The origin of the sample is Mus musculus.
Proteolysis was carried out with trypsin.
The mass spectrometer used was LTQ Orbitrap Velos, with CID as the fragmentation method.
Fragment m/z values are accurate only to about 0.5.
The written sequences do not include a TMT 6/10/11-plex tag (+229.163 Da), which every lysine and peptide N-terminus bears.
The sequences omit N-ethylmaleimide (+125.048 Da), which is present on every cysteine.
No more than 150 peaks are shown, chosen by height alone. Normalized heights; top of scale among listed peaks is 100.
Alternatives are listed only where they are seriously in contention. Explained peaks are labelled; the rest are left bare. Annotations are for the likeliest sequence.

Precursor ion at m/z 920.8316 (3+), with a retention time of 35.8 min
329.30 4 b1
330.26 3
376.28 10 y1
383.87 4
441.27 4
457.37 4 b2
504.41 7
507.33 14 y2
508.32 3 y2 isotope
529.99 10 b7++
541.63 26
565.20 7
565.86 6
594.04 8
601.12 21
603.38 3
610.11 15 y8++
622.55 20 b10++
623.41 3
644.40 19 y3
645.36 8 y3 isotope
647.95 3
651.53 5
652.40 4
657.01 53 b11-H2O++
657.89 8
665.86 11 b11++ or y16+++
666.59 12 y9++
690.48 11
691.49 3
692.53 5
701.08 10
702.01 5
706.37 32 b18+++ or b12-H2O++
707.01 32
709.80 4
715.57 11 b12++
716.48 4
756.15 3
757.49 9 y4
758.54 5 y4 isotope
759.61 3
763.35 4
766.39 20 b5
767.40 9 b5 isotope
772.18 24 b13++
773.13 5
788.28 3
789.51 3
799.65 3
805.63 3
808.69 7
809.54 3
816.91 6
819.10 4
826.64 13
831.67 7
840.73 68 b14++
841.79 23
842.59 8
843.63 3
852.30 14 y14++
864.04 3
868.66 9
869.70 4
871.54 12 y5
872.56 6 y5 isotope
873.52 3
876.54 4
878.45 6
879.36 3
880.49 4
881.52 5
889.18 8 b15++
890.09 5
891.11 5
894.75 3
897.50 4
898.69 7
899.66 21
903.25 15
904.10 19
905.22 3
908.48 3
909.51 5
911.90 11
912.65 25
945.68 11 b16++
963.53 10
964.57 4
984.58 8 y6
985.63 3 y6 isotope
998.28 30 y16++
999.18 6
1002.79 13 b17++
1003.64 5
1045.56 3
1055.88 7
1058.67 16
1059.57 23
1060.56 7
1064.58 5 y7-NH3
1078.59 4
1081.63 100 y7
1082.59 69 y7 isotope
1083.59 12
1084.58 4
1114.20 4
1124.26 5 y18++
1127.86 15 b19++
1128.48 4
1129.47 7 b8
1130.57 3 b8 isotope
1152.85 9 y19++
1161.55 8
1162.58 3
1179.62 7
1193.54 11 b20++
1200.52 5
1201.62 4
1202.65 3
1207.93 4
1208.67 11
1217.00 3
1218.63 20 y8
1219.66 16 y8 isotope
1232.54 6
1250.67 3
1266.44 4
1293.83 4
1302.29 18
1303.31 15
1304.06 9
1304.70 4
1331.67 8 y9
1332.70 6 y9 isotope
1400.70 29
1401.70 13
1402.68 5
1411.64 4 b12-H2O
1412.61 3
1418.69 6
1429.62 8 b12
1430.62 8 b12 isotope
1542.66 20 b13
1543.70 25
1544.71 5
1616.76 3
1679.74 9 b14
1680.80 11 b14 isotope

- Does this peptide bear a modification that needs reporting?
  Negative.

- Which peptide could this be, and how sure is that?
  VQGHDYEAGGSVIHPLNLHMK, 0.99

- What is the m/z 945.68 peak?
  Ion: b16++. m/z: 945.68. Corresponds to the first 16 residues (VQGHDYEAGGSVIHPL), charge 2+.

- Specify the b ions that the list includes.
  b1, b2, b5, b7, b8, b10, b12, b13, b14, b15, b16, b17, b19 and b20.

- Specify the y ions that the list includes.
  y1, y2, y3, y4, y5, y6, y7, y8, y9, y14, y16, y18 and y19.

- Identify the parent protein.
  Prenylcysteine oxidase 1 (Pcyox1, Q9CQF9), residues 80 to 100.